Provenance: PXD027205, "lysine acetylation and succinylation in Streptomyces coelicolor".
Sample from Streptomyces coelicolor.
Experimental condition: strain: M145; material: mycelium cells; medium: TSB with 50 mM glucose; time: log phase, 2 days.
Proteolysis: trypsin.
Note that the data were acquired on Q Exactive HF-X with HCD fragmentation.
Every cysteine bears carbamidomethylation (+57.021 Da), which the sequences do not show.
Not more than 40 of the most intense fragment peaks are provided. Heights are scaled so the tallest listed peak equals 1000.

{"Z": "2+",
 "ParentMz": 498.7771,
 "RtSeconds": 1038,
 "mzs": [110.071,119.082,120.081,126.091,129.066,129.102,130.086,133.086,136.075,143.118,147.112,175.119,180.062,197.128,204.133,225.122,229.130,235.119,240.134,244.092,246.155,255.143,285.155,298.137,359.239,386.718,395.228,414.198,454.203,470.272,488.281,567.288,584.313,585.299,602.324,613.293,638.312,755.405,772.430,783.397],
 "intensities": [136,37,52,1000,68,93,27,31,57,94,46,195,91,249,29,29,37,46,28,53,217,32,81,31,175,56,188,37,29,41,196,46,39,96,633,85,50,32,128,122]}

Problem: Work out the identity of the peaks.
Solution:
- y1 +R, 175.119
- y2 +A, 246.155
- y3 +I, 359.239
- y4 +E, 488.281
- y5 +N, 602.324
- y6 +K(ac), 772.430
- y6^2+, 386.718
- b2 +(pyro)-QI, 225.122
- b3 +K(ac), 395.228
- b5 +NE, 638.312
- y2-NH3, 229.130
- y4-H2O, 470.272
- y5-H2O, 584.313
- y5-NH3, 585.299
- y6-NH3, 755.405
- a2, 197.128
- NE internal, 244.092
- K(ac)N internal, 285.155
- K(ac)NE internal, 414.198
- immonium K(ac)-NH3, 126.091
- immonium K(ac), 143.118

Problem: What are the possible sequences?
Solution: (pyro)-QIK(ac)NEIAR (prob. 99%)

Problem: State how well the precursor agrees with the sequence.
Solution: m/z (calc) = 498.7773; error = -0.3 ppm.

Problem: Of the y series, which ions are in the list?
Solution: y1, y2, y3, y4, y5 and y6.